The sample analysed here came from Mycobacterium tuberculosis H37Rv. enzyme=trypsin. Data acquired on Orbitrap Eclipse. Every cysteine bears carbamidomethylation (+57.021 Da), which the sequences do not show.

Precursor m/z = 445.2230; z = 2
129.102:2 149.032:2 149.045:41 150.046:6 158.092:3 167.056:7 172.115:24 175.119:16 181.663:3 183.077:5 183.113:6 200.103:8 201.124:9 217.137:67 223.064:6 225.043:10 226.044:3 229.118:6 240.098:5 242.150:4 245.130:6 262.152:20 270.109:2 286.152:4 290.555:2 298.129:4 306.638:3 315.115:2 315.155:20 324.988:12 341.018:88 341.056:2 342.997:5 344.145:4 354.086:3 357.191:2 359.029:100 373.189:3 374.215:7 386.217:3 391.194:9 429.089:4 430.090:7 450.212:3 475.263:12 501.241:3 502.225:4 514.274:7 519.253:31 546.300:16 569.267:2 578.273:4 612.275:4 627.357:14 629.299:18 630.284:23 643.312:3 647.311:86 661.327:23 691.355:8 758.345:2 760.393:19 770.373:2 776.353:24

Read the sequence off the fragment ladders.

The 2+ precursor ion, m/z 445.2230, has neutral mass 888.431 Da.

Here is the y series, read from the C-terminus and starting from water plus a proton (19.018):
y1 175.119: +156.101 = R
y3 374.215: +199.096 = tentatively A + Q, order unknown
y4 475.263: +101.048 = T
y5 546.300: +71.037 = A
y6 661.327: +115.027 = D
y7 776.353: +115.026 = D
MH+ exceeds the last y ion by 113.09, corresponding to L/I

b series, read from the N-terminus, starting from a proton (1.007):
b2 229.118: +228.111 = tentatively D + L/I, or E + V, or M + P, order unknown
b3 344.145: +115.027 = D

From these steps alone: LDDAT[199.096 Da]R. Leu and Ile weigh the same, so both are written L.

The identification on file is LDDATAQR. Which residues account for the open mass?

AQ weighs 199.096, for the gap of 199.096.
Total: 888.430 Da calculated, 888.431 Da from the precursor.

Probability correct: 0.99
Assignments: y(1)-NH3 = 158.092; y(1) = 175.119; a(2) = 201.124; b(2) = 229.118; y(2)-NH3 = 286.152; b(3) = 344.145; y(3)-NH3 = 357.191; y(3) = 374.215; y(4) = 475.263; y(5) = 546.300; y(6)-H2O = 643.312; y(6) = 661.327; y(7)-H2O = 758.345; y(7) = 776.353
Probably co-isolated: MIQQESR/2 at m/z 446.22, with b(2) = 245.130; y(2) = 262.152; b(3) = 373.189; y(3) = 391.194; y(4) = 519.253; y(5) = 647.311; y(6) = 760.393